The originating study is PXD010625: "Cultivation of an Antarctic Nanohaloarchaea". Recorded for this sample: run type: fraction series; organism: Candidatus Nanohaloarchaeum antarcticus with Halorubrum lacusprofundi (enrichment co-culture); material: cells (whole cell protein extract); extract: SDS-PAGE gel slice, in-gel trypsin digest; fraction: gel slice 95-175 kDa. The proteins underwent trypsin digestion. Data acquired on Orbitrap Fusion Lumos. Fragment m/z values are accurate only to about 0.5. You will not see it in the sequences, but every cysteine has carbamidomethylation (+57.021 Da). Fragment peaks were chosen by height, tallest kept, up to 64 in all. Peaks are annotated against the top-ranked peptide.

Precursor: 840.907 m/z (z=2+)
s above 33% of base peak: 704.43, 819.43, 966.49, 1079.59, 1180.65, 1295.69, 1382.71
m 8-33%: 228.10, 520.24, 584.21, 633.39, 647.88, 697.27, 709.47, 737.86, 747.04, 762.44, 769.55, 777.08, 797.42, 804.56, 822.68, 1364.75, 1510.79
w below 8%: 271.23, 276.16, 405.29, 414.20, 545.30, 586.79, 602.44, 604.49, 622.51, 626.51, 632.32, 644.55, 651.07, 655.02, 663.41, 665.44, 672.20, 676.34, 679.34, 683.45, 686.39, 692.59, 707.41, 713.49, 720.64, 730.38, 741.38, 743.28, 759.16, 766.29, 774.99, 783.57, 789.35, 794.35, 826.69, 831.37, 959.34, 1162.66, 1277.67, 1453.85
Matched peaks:
* 276.16 = y2
* 405.29 = y3
* 520.24 = y4
* 633.39 = y5
* 704.43 = y6
* 819.43 = y7
* 966.49 = y8
* 1079.59 = y9
* 1180.65 = y10
* 1295.69 = y11
* 1382.71 = y12
* 1453.85 = y13
* 1510.79 = y14
* 228.10 = b3
* 602.44 = b7
* 686.39 = y6-H2O
* 1162.66 = y10-H2O
* 1277.67 = y11-H2O
* 1364.75 = y12-H2O
* 747.04 = y14-H2O^2+
* 584.21 = b7-H2O
* 697.27 = b8-H2O
* 271.23 = a4
Call: GLGASDTLFDALDETR 0.99
PTMs: none
Molecular formula: C71H113N19O28
Theoretical neutral mass: 1679.8002 Da
Cleavages seen: 13 of 15
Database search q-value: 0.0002
Measured neutral mass: 1679.799 Da
Order not shown by the fragments: G1-L2, T15-R16